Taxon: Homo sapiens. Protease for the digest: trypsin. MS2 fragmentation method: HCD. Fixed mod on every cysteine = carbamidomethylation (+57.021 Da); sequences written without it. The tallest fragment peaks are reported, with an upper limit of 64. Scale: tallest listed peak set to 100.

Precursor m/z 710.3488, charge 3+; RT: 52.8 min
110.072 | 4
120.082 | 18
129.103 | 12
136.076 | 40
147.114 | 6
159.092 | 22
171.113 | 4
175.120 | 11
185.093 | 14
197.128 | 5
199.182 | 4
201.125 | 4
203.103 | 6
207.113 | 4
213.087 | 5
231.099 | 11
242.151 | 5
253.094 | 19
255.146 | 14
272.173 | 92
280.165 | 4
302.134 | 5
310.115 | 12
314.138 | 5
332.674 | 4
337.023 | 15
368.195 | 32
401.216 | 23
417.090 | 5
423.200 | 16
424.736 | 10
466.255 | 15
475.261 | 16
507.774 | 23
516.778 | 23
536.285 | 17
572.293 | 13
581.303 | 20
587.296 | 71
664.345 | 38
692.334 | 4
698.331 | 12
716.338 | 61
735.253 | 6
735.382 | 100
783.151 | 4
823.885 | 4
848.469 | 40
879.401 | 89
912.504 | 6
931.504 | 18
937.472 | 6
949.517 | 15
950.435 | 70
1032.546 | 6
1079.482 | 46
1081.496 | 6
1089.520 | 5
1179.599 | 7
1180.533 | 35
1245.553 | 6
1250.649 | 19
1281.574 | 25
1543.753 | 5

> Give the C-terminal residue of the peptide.
Arginine, R.

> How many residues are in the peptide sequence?
It contains 18 residues.

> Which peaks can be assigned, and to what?
110.072: immonium H
136.076: immonium Y
159.092: immonium W
171.113: int. GI
175.120: y1
185.093: int. TT-H2O
203.103: int. TT
213.087: int. TE-H2O
231.099: int. TE
242.151: int. LQ
253.094: b2
255.146: y2-NH3
272.173: y2
302.134: int. TEA
310.115: b3
332.674: b6++
368.195: b7++
401.216: y3
423.200: b4
424.736: b8++
466.255: b9-H2O++
475.261: b9++
516.778: b10-H2O++
536.285: b5
581.303: b11-H2O++
587.296: y4
664.345: b6
698.331: y5-H2O
716.338: y5
735.382: b7
848.469: b8
879.401: y6
931.504: b9-H2O
949.517: b9
950.435: y7
1032.546: b10-H2O
1079.482: y8
1179.599: b11
1180.533: y9
1250.649: b12
1281.574: y10

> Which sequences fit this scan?
N(deam)HGILQALTTEAYEWEPR
Chance of being right: 0.99

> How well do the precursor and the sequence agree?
+1.0 ppm, based on a calculated m/z of 710.3481.

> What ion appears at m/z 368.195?
m/z 368.195: b7++, the first 7 residues (NHGILQA), charge 2+.

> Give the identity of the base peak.
It is b7 at m/z 735.382: the first 7 residues (NHGILQA), charge 1+.

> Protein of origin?
ELMO domain-containing protein 3 (ELMOD3, Q96FG2), residues 49 to 66.